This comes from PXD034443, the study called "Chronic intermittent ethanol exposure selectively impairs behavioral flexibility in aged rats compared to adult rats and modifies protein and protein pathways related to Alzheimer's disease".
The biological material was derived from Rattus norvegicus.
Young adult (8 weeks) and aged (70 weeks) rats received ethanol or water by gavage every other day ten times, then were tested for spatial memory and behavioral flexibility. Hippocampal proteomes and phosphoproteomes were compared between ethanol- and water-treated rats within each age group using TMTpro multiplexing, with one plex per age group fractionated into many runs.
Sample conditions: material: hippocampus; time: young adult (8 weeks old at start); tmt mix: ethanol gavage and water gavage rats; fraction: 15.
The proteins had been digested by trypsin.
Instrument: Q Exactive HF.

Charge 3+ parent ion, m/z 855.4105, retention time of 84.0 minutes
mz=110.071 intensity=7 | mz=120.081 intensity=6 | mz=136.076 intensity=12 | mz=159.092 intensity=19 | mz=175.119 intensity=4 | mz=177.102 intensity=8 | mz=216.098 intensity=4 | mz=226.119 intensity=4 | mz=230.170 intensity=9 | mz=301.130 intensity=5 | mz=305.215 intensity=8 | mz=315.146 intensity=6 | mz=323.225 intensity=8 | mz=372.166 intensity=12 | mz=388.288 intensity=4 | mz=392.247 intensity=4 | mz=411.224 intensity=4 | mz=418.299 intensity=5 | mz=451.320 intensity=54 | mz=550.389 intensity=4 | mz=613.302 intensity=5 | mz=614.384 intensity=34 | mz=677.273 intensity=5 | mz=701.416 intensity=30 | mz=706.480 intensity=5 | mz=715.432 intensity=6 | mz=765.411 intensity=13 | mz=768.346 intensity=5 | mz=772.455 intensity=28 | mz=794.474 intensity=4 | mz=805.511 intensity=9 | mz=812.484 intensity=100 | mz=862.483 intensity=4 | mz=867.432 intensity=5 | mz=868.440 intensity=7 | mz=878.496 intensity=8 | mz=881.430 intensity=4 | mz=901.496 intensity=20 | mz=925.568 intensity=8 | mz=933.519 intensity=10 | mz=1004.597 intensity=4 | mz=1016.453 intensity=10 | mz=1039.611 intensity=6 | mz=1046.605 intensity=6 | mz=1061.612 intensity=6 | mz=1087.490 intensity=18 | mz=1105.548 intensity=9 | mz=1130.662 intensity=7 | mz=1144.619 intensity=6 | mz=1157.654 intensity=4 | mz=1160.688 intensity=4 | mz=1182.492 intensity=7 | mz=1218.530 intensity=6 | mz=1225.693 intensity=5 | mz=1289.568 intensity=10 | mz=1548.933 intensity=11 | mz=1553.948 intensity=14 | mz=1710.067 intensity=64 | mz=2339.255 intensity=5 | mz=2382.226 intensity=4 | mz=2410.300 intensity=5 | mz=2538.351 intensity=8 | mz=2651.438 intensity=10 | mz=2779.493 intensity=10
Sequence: ASSQSTDPLEAMAMGSVEASYK(+304.21), 99%
Modified residues: a TMTpro tag on K22; Monoisotopic mass: 2563.2107 Da; Mass error: -0.4 ppm; Backbone bonds with an ion: 11 of 21; Stretches of unproven order: A1-D7, P8-E10, G15-V17
Peak annotations: {"y1": 451.32, "y2": 614.38, "y3": 701.42, "y4": 772.46, "y5": 901.50, "b11": 1087.49, "immonium Y": 136.08, "b10": 1016.45, "b13": 1289.57, "whole tag": 305.22, "b12": 1218.53, "y8": 1144.62, "b7": 677.27, "internal-PLEAMA": 613.30, "internal-PLEA": 411.22}